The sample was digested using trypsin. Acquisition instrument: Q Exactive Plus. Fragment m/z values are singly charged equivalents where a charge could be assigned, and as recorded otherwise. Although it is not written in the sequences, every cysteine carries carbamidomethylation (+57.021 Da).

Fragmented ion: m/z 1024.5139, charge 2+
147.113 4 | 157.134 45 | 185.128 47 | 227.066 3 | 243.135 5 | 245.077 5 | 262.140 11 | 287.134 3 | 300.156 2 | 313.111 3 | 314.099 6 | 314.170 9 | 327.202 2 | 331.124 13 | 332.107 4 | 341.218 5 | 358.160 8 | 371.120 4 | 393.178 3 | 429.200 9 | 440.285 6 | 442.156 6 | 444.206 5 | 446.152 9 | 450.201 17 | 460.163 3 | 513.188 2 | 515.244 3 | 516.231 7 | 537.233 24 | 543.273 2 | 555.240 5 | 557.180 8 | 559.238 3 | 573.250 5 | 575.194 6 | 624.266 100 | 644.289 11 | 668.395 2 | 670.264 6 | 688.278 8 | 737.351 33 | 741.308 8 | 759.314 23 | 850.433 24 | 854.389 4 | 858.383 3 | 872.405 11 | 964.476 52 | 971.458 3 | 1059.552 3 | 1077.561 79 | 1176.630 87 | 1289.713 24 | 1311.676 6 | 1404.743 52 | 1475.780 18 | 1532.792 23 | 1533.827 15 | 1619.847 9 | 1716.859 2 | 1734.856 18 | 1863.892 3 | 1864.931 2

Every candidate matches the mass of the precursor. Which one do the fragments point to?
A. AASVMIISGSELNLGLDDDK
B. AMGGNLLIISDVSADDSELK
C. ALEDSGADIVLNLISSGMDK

Candidate C.

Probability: 99%
Peak labels: y1 at 147.113, a2 at 157.134, b2 at 185.128, int(ED-H2O) at 227.066, int(LE) at 243.135, int(ED) at 245.077, y2 at 262.140, int(ADI) at 300.156, int(EDS-H2O) at 314.099, b3 at 314.170, int(VLN) at 327.202, int(DSGA) at 331.124, int(EDS) at 332.107, int(LNL) at 341.218, int(LED) at 358.160, y3 at 393.178, b4 at 429.200, int(IVLN) at 440.285, y4 at 450.201, b5 at 516.231, y5 at 537.233, b6-H2O at 555.240, b6 at 573.250, y6 at 624.266, b7 at 644.289, y7 at 737.351, b8-H2O at 741.308, b8 at 759.314, y8 at 850.433, b9-H2O at 854.389, b9 at 872.405, y9 at 964.476, b10 at 971.458, y10-H2O at 1059.552, y10 at 1077.561, y11 at 1176.630, y12 at 1289.713, b13 at 1311.676, y13 at 1404.743, y14 at 1475.780, y15 at 1532.792, y16 at 1619.847, y17-H2O at 1716.859, y17 at 1734.856, y18 at 1863.892